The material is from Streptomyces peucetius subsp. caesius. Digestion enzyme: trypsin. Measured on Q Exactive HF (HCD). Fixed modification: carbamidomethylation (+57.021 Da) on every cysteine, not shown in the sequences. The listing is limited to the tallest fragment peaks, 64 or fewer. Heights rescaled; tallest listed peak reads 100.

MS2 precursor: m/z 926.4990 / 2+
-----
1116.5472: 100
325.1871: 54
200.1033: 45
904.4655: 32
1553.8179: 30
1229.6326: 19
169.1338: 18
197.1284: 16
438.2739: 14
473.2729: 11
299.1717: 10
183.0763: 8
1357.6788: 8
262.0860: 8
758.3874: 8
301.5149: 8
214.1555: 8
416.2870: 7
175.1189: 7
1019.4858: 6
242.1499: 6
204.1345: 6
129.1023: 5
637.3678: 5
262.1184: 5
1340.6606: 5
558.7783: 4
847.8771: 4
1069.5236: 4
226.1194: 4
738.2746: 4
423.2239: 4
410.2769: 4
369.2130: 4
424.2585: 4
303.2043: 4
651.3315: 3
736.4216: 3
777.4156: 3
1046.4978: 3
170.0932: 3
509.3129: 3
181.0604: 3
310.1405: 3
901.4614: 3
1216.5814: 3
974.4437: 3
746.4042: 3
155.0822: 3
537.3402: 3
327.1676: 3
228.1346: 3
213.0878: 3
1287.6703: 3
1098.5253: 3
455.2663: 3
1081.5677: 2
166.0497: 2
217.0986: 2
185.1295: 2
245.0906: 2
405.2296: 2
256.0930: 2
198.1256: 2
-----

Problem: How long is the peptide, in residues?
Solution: Peptide length = 18 residues.

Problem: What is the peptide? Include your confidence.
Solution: AQVPVQLPDGTGGVQMVR - fairly confident

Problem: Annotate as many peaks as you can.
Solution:
175.1189 y1
405.2296 y3
746.4042 y7
904.4655 y9
1019.4858 y10
1116.5472 y11
558.7783 y11++
1229.6326 y12
1357.6788 y13
1553.8179 y15
777.4156 y15++
200.1033 b2
299.1717 b3
1098.5253 y11-H2O
1340.6606 y13-NH3
183.0763 b2-NH3
169.1338 int. VP-CO
197.1284 int. VP
213.0878 int. PD
214.1555 int. QL-CO
228.1346 int. QV
242.1499 int. QL
325.1871 int. QVP
424.2585 int. QVPV
438.2739 int. PVQL

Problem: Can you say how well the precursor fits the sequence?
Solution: We calculate m/z 926.4909, so the error is +8.7 ppm.

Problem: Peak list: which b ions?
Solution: b2 and b3.